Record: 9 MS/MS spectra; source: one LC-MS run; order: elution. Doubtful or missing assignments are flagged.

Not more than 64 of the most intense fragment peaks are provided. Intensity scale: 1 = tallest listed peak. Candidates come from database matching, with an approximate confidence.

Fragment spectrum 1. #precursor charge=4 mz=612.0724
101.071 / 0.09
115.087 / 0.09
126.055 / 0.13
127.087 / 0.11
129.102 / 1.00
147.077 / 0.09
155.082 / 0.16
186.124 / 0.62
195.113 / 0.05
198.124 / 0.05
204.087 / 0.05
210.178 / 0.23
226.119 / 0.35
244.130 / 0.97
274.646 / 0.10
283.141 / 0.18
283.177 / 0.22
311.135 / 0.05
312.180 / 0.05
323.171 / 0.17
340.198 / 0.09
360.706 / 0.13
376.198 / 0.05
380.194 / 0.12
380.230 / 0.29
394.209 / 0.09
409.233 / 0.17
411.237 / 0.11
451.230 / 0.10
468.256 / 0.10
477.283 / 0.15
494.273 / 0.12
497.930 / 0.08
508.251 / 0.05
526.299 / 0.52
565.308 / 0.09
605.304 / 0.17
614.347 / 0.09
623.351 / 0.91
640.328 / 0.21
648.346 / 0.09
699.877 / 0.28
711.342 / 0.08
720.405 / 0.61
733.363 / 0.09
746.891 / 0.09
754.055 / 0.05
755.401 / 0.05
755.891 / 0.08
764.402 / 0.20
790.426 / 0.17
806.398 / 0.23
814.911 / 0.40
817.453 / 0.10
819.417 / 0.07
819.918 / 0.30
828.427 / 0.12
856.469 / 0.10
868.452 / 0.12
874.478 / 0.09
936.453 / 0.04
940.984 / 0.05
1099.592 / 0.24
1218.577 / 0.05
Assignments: 526.299 [y5]; 623.351 [y6 +P]; 312.180 [y6^2]; 720.405 [y7 +P]; 360.706 [y7^2]; 817.453 [y8 +P]; 409.233 [y8^2]; 874.478 [y9 +G]; 614.347 [y12^2 +QPK]; 1218.577 [b12]; 814.911 [b16^2]; 129.102 [y1-18]; 411.237 [y4-18]; 806.398 [b16-17^2]; 283.141 [internal-GQP]; 283.177 [internal-PKG]; 323.171 [internal-QPP]; 380.194 [internal-GQPP]; 380.230 [internal-PKGP]; 477.283 [internal-PKGPP]; 565.308 [internal-PGQPKG]; 101.071 [imm(Q)]
Candidate: (ac)-PSQSKDGQPPPGQPKGPPPPGQPK
How sure: probable, 90%
Next best: n/a
Molecular formula: C108H169N31O34
Share of listed intensity explained: 48%
Order not shown by the fragments: P1-G12, Q13-K15, P20-K24

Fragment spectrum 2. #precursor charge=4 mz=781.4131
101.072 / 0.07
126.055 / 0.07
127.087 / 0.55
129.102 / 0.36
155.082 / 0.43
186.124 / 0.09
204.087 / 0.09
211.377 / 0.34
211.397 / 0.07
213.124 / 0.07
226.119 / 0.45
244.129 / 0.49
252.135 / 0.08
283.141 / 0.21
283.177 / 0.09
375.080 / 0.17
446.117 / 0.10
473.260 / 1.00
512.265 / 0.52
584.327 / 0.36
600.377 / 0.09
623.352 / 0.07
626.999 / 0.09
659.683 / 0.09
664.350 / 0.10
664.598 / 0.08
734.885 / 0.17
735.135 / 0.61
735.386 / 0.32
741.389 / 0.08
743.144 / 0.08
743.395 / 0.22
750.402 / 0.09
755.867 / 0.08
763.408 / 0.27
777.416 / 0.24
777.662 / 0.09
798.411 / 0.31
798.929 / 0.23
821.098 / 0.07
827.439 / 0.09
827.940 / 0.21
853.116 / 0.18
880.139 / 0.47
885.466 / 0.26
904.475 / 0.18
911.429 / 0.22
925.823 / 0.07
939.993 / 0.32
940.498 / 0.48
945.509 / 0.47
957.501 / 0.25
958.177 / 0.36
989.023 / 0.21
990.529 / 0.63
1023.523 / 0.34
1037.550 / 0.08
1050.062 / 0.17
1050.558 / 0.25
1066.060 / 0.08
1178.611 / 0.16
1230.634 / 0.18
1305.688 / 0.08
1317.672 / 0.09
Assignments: 741.389 [y8]; 798.411 [y9 +G]; 1023.523 [y11 +PQ]; 512.265 [y11^2]; 1305.688 [y14 +PGK]; 750.402 [y16^2 +PP]; 798.929 [y17^2 +P]; 827.439 [y18^2 +G]; 939.993 [y20^2 +PQ]; 626.999 [y20^3]; 1230.634 [y26^2]; 853.116 [y27^3 +P]; 885.466 [y28^3 +P]; 904.475 [y29^3 +G]; 186.124 [b2 +GK]; 283.177 [b3 +P]; 734.885 [b15^2]; 957.501 [b20^2]; 1050.062 [b22^2 +GK]; 129.102 [y1-18]; 226.119 [b5-17^2]; 252.135 [internal-GPP]; 283.141 [internal-PQG]; 101.072 [imm(Q)]; 735.386 [b15^2+i]; 827.940 [y18^2+i]; 940.498 [y20^2+i]; 1050.558 [b22^2+i]
Candidate: GKPQGPPPQGGNKPQGPPPPGKPQGPPAQGGSK via the M+1 peak
How sure: probable, 90%
Next best: n/a
Molecular formula: C137H217N43O41
Share of listed intensity explained: 42%
Order not shown by the fragments: G1-K2, P8-K13, P14-Q15, G21-K22, P23-Q24, P26-K33

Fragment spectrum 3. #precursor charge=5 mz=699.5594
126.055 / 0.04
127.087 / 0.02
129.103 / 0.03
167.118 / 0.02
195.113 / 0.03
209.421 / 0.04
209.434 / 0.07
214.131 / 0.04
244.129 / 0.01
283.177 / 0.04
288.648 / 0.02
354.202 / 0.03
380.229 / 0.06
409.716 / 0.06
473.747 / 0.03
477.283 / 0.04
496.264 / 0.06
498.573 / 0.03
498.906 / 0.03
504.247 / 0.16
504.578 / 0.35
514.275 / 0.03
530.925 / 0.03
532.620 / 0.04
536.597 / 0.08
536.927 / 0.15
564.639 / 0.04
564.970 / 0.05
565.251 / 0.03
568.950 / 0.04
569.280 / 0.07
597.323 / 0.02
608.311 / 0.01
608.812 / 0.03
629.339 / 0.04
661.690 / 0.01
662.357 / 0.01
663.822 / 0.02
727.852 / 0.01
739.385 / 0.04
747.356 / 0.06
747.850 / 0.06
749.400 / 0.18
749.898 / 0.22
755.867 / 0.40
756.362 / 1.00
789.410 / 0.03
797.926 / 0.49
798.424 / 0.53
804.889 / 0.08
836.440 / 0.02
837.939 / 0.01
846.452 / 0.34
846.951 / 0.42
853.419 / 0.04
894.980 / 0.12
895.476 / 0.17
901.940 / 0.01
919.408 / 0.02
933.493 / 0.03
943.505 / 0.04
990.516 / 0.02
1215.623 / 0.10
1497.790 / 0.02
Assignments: 244.129 [y2 +PQ]; 514.275 [y5 +GGR]; 739.385 [y7 +PQ]; 836.440 [y8 +P]; 933.493 [y9 +P]; 990.516 [y10 +G]; 1215.623 [y12 +PQ]; 608.311 [y12^2]; 1497.790 [y15 +PGK]; 749.400 [y15^2]; 797.926 [y16^2 +P]; 846.452 [y17^2 +P]; 564.639 [y17^3]; 894.980 [y18^2 +P]; 943.505 [y19^2 +P]; 629.339 [y19^3]; 661.690 [y20^3 +P]; 214.131 [b2 +GR]; 496.264 [b5 +PQG]; 409.716 [b8^2 +PPQ]; 473.747 [b9^2 +Q]; 663.822 [b13^2]; 727.852 [b14^2 +Q]; 756.362 [b15^2 +G]; 504.578 [b15^3]; 804.889 [b16^2 +P]; 536.927 [b16^3]; 853.419 [b17^2 +P]; 569.280 [b17^3]; 901.940 [b18^2 +P]; 789.410 [y16-17^2]; 837.939 [y17-17^2]; 288.648 [b6-17^2]; 747.356 [b15-18^2]; 747.850 [b15-17^2]; 167.118 [internal-PP-28]; 195.113 [internal-PP]; 283.177 [internal-PGK]; 380.229 [internal-PPGK]; 477.283 [internal-PPPGK]; 564.970 [y17^3+i]; 749.898 [y15^2+i]; 798.424 [y16^2+i]; 846.951 [y17^2+i]; 895.476 [y18^2+i]
Candidate: GRPQGPPQQGGHQ(deam)QGPPPPPPGKPQGPPPQGGRPQ
How sure: favoured, 75%
Next best: GRPQGPPQQ(deam)GGHQQGPPPPPPGKPQGPPPQGGRPQ (outside chance, 10%); GRPQGPPQQGGHQQ(deam)GPPPPPPGKPQGPPPQGGRPQ (outside chance, 5%)
Positional isomers that this scan does not fully resolve.

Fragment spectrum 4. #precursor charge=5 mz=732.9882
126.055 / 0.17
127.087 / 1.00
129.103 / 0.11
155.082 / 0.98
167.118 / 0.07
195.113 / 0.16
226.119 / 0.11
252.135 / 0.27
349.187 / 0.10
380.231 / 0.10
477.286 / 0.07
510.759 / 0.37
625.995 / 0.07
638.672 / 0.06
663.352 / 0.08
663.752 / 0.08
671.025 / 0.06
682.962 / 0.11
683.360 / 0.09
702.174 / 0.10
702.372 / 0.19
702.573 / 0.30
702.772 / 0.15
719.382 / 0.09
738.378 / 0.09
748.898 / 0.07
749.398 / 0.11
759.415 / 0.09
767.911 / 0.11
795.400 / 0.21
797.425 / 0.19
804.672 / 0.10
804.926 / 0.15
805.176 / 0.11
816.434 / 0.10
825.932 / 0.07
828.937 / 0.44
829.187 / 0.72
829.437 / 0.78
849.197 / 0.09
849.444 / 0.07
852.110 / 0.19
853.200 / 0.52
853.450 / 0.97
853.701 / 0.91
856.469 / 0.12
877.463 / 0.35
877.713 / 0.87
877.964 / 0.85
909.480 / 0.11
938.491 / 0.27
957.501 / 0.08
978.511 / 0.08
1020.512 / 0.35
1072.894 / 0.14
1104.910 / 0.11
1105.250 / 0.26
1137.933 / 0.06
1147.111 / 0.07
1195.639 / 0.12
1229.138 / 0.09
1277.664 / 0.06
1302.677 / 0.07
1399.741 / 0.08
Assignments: 738.378 [y7]; 795.400 [y8 +G]; 1020.512 [y10 +PQ]; 510.759 [y10^2]; 1302.677 [y13 +PGK]; 1399.741 [y14 +P]; 748.898 [y15^2 +P]; 797.425 [y16^2 +P]; 825.932 [y17^2 +G]; 938.491 [y19^2 +PQ]; 625.995 [y19^3]; 1229.138 [y25^2]; 1277.664 [y26^2 +P]; 852.110 [y26^3]; 978.511 [y30^3]; 1104.910 [y34^3]; 702.174 [y36^5 +PP]; 155.082 [b2 +GP]; 252.135 [b3 +P]; 349.187 [b4 +P]; 671.025 [b21^3]; 129.103 [y1-18]; 127.087 [a2]; 380.231 [internal-PPGK]; 702.372 [y36^5+i]; 702.573 [y36^5+2i]; 702.772 [y36^5+3i]; 749.398 [y15^2+i]; 1105.250 [y34^3+i]
Candidate: GPPPPPGKPQGPPPQGGNKPQGPPPPGKPQGPPPQGDK
How sure: probable, 90%
Next best: n/a
Molecular formula: C165H254N48O47
Share of listed intensity explained: 40%
Order not shown by the fragments: G1-P2, P5-K8, P9-P12, P14-K19, P20-Q21, P26-K28, P29-Q30, P32-K38

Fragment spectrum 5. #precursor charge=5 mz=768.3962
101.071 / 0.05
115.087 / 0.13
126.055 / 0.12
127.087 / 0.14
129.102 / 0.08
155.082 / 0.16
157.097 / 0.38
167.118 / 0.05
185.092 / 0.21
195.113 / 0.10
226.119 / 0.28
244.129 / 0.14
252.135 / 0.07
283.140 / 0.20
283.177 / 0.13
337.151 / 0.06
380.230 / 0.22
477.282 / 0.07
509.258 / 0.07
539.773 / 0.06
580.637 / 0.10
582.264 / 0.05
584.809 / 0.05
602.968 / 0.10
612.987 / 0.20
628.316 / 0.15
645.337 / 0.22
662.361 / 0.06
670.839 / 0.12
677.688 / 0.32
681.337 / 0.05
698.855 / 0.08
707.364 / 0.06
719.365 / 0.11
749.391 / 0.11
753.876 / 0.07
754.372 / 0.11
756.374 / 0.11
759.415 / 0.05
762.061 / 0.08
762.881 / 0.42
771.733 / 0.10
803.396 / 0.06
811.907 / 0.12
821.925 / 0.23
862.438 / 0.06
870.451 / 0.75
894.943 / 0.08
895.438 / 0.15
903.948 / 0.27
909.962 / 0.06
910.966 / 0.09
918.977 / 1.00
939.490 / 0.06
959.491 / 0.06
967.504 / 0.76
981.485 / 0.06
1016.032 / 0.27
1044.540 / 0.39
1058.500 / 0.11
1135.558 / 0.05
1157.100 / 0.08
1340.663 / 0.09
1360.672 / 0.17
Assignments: 244.129 [y2 +PQ]; 628.316 [y6]; 756.374 [y7 +Q]; 981.485 [y9 +PQ]; 539.773 [y10^2 +P]; 1135.558 [y11 +G]; 1360.672 [y13 +PQ]; 821.925 [y16^2 +PGK]; 870.451 [y17^2 +P]; 580.637 [y17^3]; 918.977 [y18^2 +P]; 612.987 [y18^3]; 967.504 [y19^2 +P]; 645.337 [y19^3]; 1016.032 [y20^2 +P]; 677.688 [y20^3]; 1044.540 [y21^2 +G]; 1157.100 [y23^2 +PQ]; 771.733 [y23^3]; 185.092 [b2 +SP]; 749.391 [b8]; 584.809 [b12^2]; 698.855 [b15^2 +GGN]; 762.881 [b16^2 +Q]; 903.948 [b19^2 +PQG]; 226.119 [y2-18]; 753.876 [b16-18^2]; 754.372 [b16-17^2]; 894.943 [b19-18^2]; 895.438 [b19-17^2]; 157.097 [a2]; 127.087 [internal-PG-28]; 155.082 [internal-PG]; 167.118 [internal-PP-28]; 195.113 [internal-PP]; 252.135 [internal-PPG]; 283.140 [internal-PQG]; 283.177 [internal-PGK]; 380.230 [internal-PPGK]; 477.282 [internal-PPGKP]; 582.264 [internal-PQGGNQ]; 101.071 [imm(Q)]
Candidate: SPPGKPQGPPPQGGNQPQGPPPPPGKPQGPPQQGGNRPQ via the M+1 peak
How sure: probable, 90%
Next best: n/a
Molecular formula: C167H258N54O51
Share of listed intensity explained: 83%
Order not shown by the fragments: S1-P2, P3-G8, P9-Q12, G13-N15, P17-Q18, P24-K26, P27-Q28, P31-Q32, G34-R37, P38-Q39

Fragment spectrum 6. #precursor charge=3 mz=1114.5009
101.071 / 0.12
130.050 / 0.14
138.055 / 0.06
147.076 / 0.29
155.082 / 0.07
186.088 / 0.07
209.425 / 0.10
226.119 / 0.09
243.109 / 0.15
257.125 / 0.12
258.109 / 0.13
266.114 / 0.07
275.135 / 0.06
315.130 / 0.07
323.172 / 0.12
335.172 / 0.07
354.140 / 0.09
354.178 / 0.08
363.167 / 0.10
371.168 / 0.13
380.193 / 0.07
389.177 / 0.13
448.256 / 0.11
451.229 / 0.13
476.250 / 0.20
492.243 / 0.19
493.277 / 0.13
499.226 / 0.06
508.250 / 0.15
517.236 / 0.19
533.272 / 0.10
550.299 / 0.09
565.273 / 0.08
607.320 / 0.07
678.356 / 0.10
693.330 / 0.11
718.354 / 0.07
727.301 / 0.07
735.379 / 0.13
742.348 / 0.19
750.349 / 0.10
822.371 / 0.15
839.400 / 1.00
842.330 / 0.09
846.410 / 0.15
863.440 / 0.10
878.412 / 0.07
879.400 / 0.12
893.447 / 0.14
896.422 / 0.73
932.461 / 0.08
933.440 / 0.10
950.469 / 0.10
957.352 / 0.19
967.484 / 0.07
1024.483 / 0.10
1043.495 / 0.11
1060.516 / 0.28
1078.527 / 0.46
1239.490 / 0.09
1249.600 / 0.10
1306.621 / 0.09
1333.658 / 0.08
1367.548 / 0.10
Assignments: 147.076 [y1 +Q]; 275.135 [y2 +Q]; 389.177 [y4 +GG]; 517.236 [y5 +Q]; 742.348 [y7 +PQ]; 839.400 [y8 +P]; 896.422 [y9 +G]; 1024.483 [y10 +Q]; 1249.600 [y12 +PQ]; 1306.621 [y13 +G]; 186.088 [b2 +QG]; 380.193 [b4 +PP]; 493.277 [b5 +L]; 550.299 [b6 +G]; 607.320 [b7 +G]; 735.379 [b8 +Q]; 863.440 [b9 +Q]; 950.469 [b10 +S]; 1078.527 [b11 +Q]; 1333.658 [b14 +PSA]; 130.050 [y1-17]; 257.125 [y2-18]; 258.109 [y2-17]; 315.130 [y3-17]; 371.168 [y4-18]; 822.371 [y8-17]; 879.400 [y9-17]; 266.114 [b3-17]; 363.167 [b4-17]; 476.250 [b5-17]; 533.272 [b6-17]; 718.354 [b8-17]; 846.410 [b9-17]; 932.461 [b10-18]; 933.440 [b10-17]; 1060.516 [b11-18]; 101.071 [a1]; 155.082 [internal-GP]; 226.119 [internal-QP]; 243.109 [internal-NQ]; 323.172 [internal-PPQ]; 354.178 [internal-PQQ]; 451.229 [internal-PPQQ]; 508.250 [internal-PQQGP]; 565.273 [internal-PPQQGG]
Candidate: QGPPLGGQQSQPSAGDGNQDDGPQQGPPQQGGQQ via the M+1 peak
How sure: probable, 85%
Next best: n/a
Molecular formula: C134H206N46O55
Share of listed intensity explained: 79%
Order not shown by the fragments: Q1-G2, P12-A14, G15-D21, P23-Q24, P28-Q29

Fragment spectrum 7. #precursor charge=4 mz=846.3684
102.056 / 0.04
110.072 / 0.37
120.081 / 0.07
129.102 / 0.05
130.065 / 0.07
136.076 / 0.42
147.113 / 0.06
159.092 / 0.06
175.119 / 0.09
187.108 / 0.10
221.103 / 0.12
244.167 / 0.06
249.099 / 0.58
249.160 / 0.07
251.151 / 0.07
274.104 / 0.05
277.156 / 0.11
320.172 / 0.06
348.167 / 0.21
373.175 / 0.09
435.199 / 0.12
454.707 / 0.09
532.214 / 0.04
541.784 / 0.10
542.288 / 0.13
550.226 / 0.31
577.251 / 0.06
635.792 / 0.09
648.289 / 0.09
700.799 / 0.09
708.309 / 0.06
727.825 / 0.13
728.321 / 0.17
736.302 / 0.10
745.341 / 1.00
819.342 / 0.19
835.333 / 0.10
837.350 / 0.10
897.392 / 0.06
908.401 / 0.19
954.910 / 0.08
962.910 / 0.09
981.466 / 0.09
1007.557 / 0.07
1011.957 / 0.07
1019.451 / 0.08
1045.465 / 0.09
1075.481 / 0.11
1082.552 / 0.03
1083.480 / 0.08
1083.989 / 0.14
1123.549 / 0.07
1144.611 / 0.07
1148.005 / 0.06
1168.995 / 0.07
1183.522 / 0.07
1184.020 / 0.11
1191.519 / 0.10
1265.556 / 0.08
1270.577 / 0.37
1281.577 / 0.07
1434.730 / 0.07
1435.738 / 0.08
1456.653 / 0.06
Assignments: 175.119 [y1 +R]; 577.251 [y5]; 648.289 [y6 +A]; 745.341 [y7 +P]; 373.175 [y7^2]; 908.401 [y8 +Y]; 454.707 [y8^2]; 1045.465 [y9 +H]; 1270.577 [y11 +PQ]; 635.792 [y11^2]; 1456.653 [y12 +W]; 954.910 [y16^2]; 1075.481 [y19^2 +GAL]; 1183.522 [y21^2 +SE]; 728.321 [y7-17]; 249.099 [b2-17]; 348.167 [b3-17]; 435.199 [b4-17]; 550.226 [b5-17]; 736.302 [b6-17]; 837.350 [b7-17]; 187.108 [internal-VS]; 274.104 [internal-SEG]; 102.056 [imm(E)]; 110.072 [imm(H)]; 136.076 [imm(Y)]; 159.092 [imm(W)]; 1184.020 [y21^2+i]
Candidate: QHVSDWTYSEGALDEAHWPQHYPAC(cam)GGQR
How sure: probable, 90%
Next best: n/a
Molecular formula: C148H204N44O47S
Share of listed intensity explained: 64%
Order not shown by the fragments: Q1-Y8, S9-E10, G11-L13, D14-H17, P19-Q20, C25-Q28

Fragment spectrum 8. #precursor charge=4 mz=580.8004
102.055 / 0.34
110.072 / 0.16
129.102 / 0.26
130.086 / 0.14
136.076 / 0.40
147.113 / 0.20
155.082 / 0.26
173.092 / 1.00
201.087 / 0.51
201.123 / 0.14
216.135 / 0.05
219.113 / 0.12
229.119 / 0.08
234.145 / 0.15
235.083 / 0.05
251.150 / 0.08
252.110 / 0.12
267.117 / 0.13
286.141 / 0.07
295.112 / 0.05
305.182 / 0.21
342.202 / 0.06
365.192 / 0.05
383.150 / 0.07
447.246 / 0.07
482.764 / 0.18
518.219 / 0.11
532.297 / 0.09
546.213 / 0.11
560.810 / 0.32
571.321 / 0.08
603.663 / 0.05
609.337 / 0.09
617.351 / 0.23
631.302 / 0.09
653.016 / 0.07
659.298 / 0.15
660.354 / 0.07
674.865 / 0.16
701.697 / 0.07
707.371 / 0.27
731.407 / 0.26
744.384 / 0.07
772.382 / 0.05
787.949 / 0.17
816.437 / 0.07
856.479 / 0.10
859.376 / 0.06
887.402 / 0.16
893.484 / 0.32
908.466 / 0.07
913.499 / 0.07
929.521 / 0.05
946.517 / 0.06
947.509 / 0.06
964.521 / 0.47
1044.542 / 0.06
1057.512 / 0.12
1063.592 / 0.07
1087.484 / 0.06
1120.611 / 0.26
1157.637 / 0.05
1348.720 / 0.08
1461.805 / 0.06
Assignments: 147.113 [y1 +K]; 234.145 [y2 +S]; 305.182 [y3 +A]; 893.484 [y8]; 447.246 [y8^2]; 964.521 [y9 +A]; 482.764 [y9^2]; 1063.592 [y10 +V]; 532.297 [y10^2]; 1120.611 [y11 +G]; 560.810 [y11^2]; 617.351 [y12^2 +I]; 1348.720 [y13 +D]; 674.865 [y13^2]; 1461.805 [y14 +I]; 731.407 [y14^2]; 787.949 [y15^2 +L]; 856.479 [y16^2 +H]; 571.321 [y16^3]; 913.499 [y17^2 +N]; 609.337 [y17^3]; 653.016 [y18^3 +M]; 707.371 [y19^3 +Y]; 201.087 [b2 +AE]; 859.376 [b7]; 1087.484 [b9 +ID]; 129.102 [y1-18]; 130.086 [y1-17]; 216.135 [y2-18]; 946.517 [y9-18]; 173.092 [a2]; 201.123 [internal-ID-28]; 229.119 [internal-ID]; 251.150 [internal-HL]; 252.110 [internal-NH]; 267.117 [internal-YM-28]; 286.141 [internal-DIG]; 295.112 [internal-YM]; 342.202 [internal-LID]; 365.192 [internal-NHL]; 383.150 [internal-MNH]; 546.213 [internal-YMNH]; 102.055 [imm(E)]; 110.072 [imm(H)]; 136.076 [imm(Y)]
Candidate: AEYMNHLIDIGVAGFRLDASK
How sure: uncertain, 50%
Next best: AEYMNHLIDIGVAGFRIDASK (uncertain, 50%)
Leucine and isoleucine cannot be told apart here.

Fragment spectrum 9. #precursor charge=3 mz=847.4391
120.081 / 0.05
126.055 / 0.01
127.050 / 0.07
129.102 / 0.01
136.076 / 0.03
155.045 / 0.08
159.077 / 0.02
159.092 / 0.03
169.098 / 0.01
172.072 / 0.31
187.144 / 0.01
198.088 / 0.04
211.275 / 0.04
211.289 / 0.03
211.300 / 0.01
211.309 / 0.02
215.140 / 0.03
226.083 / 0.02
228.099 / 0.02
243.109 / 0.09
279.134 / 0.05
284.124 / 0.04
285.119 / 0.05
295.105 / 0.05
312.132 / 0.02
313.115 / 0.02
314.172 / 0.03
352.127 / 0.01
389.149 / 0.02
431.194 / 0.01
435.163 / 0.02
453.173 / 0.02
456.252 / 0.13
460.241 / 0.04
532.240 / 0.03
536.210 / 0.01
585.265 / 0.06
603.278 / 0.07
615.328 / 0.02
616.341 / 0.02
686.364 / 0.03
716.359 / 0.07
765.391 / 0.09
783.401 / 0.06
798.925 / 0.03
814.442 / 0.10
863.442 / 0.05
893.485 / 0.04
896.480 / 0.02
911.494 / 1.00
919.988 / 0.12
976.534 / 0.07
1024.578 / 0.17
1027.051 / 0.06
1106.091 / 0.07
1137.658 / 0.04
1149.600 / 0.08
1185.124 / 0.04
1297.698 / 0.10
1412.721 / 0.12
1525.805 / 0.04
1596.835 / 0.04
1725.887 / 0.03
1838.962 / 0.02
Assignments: 460.241 [y4]; 616.341 [y5 +R]; 814.442 [y7 +PT]; 911.494 [y8 +P]; 456.252 [y8^2]; 1024.578 [y9 +L]; 1137.658 [y10 +I]; 1297.698 [y11 +C(cam)]; 1412.721 [y12 +D]; 1525.805 [y13 +L]; 1596.835 [y14 +A]; 798.925 [y14^2]; 1725.887 [y15 +E]; 863.442 [y15^2]; 1838.962 [y16 +L]; 919.988 [y16^2]; 976.534 [y17^2 +L]; 1027.051 [y18^2 +T]; 1106.091 [y20^2 +GT]; 1149.600 [y21^2 +S]; 1185.124 [y22^2 +A]; 172.072 [b2 +GN]; 243.109 [b3 +A]; 129.102 [y1-18]; 893.485 [y8-18]; 155.045 [b2-17]; 226.083 [b3-17]; 312.132 [b4-18]; 313.115 [b4-17]; 159.077 [internal-AS]; 187.144 [internal-TL-28]; 215.140 [internal-TL]; 314.172 [internal-LEA]; 389.149 [internal-LDC(cam)]
Candidate: GNASGTTLLEALDC(cam)ILPPTRPTDK
How sure: secure, 99%
Next best: n/a
Molecular formula: C108H182N30O38S
Share of listed intensity explained: 74%
Order not shown by the fragments: G1-N2, G5-T6, P18-T19, P21-K24

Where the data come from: Source organism: Homo sapiens. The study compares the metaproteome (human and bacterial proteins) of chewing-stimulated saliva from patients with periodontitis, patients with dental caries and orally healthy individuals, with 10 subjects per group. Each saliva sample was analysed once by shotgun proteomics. Saliva lysed in guanidine/TCEP/chloroacetamide, heated, sonicated, digested with LysC and trypsin, C18 Sep-Pak desalted; 2 h nano-LC on 50 cm C18 column, Q Exactive HF, positive mode, top12 DDA HCD. Conditions of this sample: material: stimulated saliva; extract: LysC and trypsin digest; method: nano-LC C18 reversed phase, Q Exactive HF, top12 DDA HCD. The fragments were produced by HCD.